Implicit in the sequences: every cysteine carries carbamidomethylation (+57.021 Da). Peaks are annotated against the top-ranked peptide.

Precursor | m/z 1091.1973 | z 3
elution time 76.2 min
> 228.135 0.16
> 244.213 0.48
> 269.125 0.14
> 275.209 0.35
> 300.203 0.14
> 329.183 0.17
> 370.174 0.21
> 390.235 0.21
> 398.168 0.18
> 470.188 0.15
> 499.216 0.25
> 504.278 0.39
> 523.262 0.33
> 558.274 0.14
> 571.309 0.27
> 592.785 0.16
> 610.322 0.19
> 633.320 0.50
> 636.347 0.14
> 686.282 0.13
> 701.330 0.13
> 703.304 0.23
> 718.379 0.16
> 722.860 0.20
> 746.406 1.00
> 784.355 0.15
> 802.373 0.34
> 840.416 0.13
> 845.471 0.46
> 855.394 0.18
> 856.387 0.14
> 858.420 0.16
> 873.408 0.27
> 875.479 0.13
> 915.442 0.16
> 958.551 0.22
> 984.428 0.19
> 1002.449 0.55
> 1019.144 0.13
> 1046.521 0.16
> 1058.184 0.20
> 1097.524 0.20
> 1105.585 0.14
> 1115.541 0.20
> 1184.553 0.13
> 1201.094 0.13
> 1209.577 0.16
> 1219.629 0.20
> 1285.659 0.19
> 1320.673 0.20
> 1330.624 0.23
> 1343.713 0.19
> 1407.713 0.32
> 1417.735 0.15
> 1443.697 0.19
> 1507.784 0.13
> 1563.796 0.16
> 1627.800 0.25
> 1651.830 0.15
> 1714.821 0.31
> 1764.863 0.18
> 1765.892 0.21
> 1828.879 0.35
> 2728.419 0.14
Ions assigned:
275.209  y2
390.235  y3
504.278  y4
633.320  y5
746.406  y6
845.471  y7
958.551  y8
1105.585  y9
1219.629  y10
610.322  y10++
1320.673  y11
1407.713  y12
1627.800  y14
1714.821  y15
1828.879  y16
370.174  b4
499.216  b5
703.304  b7
802.373  b8
873.408  b9
1002.449  b10
1115.541  b11
1330.624  b13
1443.697  b14
1343.713  y12-CH4SO
1563.796  y14-CH4SO
686.282  b7-NH3
784.355  b8-H2O
855.394  b9-H2O
856.387  b9-NH3
984.428  b10-H2O
1097.524  b11-H2O
1184.553  b12-H2O
228.135  a3
269.125  PGN internal
329.183  LSQ internal
398.168  PGNE internal
Proposed sequence: TPGNEGFVAELSQLNSGYSTNM[+15.9949]LVLENDKK (fairly confident, 95%)
Molecular formula: C140H223N37O51S; Intensity explained: 67%; Protein match: Diaphanous protein, homolog 1, putative (EHI_192460, C4M1G6); Protein positions: 1026-1055; Taxon: Entamoeba histolytica; Order not shown by the fragments: T1-N4, G6-F7, S12-Q13, G17-Y18

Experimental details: organism=Entamoeba histolytica HM-1:IMSS. The sample: strain: HM-1:IMSS; material: trophozoites; genotype: HA-EhRacM overexpression; treatment: DSP crosslinking; medium: BIS medium; extract: anti-HA co-immunoprecipitation eluate. The sample was digested using trypsin. Mass spectrometer used: Orbitrap Fusion Lumos.